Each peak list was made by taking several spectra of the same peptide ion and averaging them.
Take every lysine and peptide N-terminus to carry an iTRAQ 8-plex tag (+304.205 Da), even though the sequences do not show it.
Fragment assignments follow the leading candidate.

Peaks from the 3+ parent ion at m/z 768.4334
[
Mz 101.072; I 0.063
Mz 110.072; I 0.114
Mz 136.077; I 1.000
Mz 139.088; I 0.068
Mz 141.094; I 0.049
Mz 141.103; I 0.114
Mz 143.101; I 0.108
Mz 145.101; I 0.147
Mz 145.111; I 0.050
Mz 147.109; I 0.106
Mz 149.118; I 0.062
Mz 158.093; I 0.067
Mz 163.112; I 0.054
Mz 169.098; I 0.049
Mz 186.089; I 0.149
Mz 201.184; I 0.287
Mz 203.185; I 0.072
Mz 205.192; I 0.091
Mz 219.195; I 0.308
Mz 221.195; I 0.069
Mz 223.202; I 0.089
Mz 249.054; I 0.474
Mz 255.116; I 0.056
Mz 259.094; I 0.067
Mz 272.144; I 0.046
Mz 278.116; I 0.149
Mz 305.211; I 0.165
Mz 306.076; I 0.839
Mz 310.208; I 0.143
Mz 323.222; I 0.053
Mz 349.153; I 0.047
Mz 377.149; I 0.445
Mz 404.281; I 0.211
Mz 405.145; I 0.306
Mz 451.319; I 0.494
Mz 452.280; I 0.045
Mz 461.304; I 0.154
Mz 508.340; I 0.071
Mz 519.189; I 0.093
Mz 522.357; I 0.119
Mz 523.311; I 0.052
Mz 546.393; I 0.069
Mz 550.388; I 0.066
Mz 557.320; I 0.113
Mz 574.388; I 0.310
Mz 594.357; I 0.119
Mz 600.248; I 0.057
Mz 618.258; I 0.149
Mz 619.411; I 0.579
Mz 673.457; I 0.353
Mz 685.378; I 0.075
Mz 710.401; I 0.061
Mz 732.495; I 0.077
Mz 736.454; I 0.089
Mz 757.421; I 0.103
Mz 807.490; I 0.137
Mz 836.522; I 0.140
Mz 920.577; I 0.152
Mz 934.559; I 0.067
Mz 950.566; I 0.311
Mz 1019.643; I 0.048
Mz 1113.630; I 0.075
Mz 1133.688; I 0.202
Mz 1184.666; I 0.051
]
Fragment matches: 451.319 -> y1, 522.357 -> y2, 619.411 -> y3, 310.208 -> y3^2+, 732.495 -> y4, 934.559 -> y6, 404.281 -> b1, 461.304 -> b2, 574.388 -> b3, 673.457 -> b4, 836.522 -> b5, 950.566 -> b6, 1113.630 -> b7, 1184.666 -> b8, 546.393 -> a3, 349.153 -> internal NYA, 136.077 -> imm. Y, 305.211 -> cleaved tag
Sequence: VGIVYNYANASDLPAK (prob. 99%)
Mods: only the fixed ones; Formula: C91[13C]14H167N25[15N]2O30; Calculated monoisotopic mass: 2302.2783 Da; Matched intensity: 41%; Backbone bonds with an ion: 13 of 15; From protein: L-asparaginase 2 (ansB, P00805); Protein positions: 236-251; Protein's organism: Escherichia coli; Residues whose order the peaks leave open: N9-A10, S11-D12

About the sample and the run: The sample comes from Escherichia coli. The data were collected using HCD fragmentation.